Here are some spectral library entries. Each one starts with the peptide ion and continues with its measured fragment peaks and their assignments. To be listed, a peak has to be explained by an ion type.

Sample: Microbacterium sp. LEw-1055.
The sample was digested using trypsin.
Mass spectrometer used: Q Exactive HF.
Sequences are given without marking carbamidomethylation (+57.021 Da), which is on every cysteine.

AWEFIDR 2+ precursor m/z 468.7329
86.10  0.58 imm(L/I) | 120.08  0.13 imm(F) | 159.09  0.12 imm(W)
175.12  1.00 y1 | 230.13  0.69 a2 | 258.12  0.14 b2
550.30  0.39 y4 | 679.34  0.33 y5
Assignment confidence: 0.95